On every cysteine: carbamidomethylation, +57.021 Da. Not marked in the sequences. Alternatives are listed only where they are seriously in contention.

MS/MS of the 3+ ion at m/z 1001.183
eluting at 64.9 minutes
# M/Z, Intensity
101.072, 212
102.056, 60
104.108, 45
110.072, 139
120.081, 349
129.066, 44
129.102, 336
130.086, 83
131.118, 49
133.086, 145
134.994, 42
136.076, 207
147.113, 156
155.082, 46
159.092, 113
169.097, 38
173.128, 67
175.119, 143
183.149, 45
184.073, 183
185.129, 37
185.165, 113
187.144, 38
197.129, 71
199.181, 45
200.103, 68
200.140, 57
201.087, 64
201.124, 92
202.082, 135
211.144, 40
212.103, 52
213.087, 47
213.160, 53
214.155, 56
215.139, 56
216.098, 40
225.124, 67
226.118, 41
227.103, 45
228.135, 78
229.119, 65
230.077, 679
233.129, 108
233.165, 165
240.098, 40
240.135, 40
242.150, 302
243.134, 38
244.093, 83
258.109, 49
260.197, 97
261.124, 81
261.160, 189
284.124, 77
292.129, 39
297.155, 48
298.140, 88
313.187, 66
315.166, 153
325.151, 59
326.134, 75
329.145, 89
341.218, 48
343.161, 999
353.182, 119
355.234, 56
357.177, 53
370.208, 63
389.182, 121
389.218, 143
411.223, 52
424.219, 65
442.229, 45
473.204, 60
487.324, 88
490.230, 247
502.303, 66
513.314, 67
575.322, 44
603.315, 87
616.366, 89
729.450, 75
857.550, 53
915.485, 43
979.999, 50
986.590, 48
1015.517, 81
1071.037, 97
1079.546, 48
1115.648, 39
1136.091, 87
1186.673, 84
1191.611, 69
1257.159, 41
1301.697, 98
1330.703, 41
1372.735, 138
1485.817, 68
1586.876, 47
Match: NDIFLQLQAEQDTLADAEEKIENLIK
Confidence: high, 99%
Cleavages seen: 22 of 25
Order taken from the database: N1-D2, Q11-D12, A17-E18
Ions assigned: imm. Q at 101.07, imm. E at 102.06, imm. F at 120.08, y1-H2O at 129.10, y1-NH3 at 130.09, y1 at 147.11, LA internal at 185.13, y3++ at 187.14, TL-H2O internal at 197.13, QA internal at 200.10, NL-CO internal at 200.14, AE internal at 201.09, DI-CO internal at 201.12, a2 at 202.08, LQ-CO internal at 214.16, TL internal at 215.14, QD-CO internal at 216.10, IE-H2O internal at 225.12, NL internal at 228.14, DI internal at 229.12, b2 at 230.08, IF-CO internal at 233.17, EQ-H2O internal at 240.10, LQ internal at 242.15, IE internal at 243.13, QD internal at 244.09, EQ internal at 258.11, y2 at 260.20, IF internal at 261.16, LQA internal at 313.19, a3 at 315.17, b3-H2O at 325.15, b3-NH3 at 326.13, QAE internal at 329.15, NLI internal at 341.22, b3 at 343.16, LQL internal at 355.23, IEN internal at 357.18, QLQ internal at 370.21, FLQ internal at 389.22, LQAE internal at 442.23, b4-NH3 at 473.20, y4 at 487.32, b4 at 490.23, IFLQ internal at 502.30, a5 at 575.32, b5 at 603.32, y5 at 616.37, y6 at 729.45, y7 at 857.55, y16++ at 915.49, y17++ at 980.00, y8 at 986.59, y18++ at 1015.52, y19-NH3++ at 1071.04, y19++ at 1079.55, y20++ at 1136.09, y10 at 1186.67, y21-NH3++ at 1191.61, y11 at 1301.70, y12 at 1372.74, y13 at 1485.82, y14 at 1586.88

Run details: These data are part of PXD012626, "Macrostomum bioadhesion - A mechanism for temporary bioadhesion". The material is from Macrostomum lignano. Conditions of this sample: strain: DV1. Enzyme: trypsin. For these measurements the instrument was Q Exactive and fragmentation was done by HCD.